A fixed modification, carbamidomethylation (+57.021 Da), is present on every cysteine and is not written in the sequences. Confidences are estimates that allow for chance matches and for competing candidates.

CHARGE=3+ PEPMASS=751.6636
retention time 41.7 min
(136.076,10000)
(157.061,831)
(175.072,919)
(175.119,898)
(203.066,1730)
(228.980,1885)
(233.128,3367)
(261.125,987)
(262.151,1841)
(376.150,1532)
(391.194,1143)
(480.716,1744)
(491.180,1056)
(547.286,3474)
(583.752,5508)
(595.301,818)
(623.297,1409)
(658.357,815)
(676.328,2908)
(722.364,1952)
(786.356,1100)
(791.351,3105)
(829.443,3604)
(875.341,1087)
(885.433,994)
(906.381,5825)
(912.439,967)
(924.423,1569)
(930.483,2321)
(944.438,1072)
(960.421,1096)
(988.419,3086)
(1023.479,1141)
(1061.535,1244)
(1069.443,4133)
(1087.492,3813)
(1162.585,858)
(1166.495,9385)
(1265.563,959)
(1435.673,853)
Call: SEYPM[+15.9949]AHGVVPYDDEGVESR
Probability correct: 0.99
Next best: n/a
PTMs: oxidation on M5; Elemental formula: C96H141N25O36S; Precursor error: -0.1 ppm; Explained intensity: 71%; Residues whose order the peaks leave open: S1-V9, G16-V17
Labelled peaks:
m/z 136.076: immonium Y
m/z 175.119: y1
m/z 233.128: YP-CO internal
m/z 261.125: YP internal
m/z 262.151: y2
m/z 376.150: PYD internal
m/z 391.194: y3
m/z 491.180: PYDD internal
m/z 547.286: y5
m/z 583.752: y10++
m/z 676.328: y6
m/z 791.351: y7
m/z 906.381: y8
m/z 924.423: b9-CH4SO
m/z 960.421: a9
m/z 988.419: b9
m/z 1069.443: y9
m/z 1087.492: b10
m/z 1166.495: y10
m/z 1265.563: y11
Apparently also in the isolation window: ENPTMTPVELSER/2 at m/z 751.86, with y7 829.443, y8 930.483, y9 1061.535, y10 1162.585

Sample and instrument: Sample details: organism: Metallosphaera javensis; material: whole cells; treatment: none (host monoculture). Protease: trypsin. Precursors were fragmented using HCD; instrument: Orbitrap Exploris 480.